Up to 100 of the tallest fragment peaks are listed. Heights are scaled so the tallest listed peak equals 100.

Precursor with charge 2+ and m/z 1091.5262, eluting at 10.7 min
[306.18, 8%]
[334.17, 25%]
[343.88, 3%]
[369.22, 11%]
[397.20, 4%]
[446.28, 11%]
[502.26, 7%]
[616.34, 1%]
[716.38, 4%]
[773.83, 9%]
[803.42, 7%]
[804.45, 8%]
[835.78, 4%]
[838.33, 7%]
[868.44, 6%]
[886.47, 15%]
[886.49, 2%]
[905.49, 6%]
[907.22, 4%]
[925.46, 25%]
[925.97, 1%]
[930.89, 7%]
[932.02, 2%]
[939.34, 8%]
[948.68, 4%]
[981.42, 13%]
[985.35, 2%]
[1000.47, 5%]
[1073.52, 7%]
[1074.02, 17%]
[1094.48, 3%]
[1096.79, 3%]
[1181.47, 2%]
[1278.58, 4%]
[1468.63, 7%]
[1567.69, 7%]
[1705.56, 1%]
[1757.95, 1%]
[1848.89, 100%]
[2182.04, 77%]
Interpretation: [+57.0215]-YLPAITSTPTVNENDSSTSK
Match confidence: 0.40
Assignments: 306.18 a2, 334.17 b2, 502.26 b4, 803.42 b7, 886.47 b8-H2O, 981.42 y9, 1278.58 y12, 1567.69 y15, 1848.89 y18, 2182.04 prec

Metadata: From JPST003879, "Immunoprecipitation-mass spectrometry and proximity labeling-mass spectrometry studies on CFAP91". Sample origin: Mus musculus. Enzymatic digestion was performed using trypsin.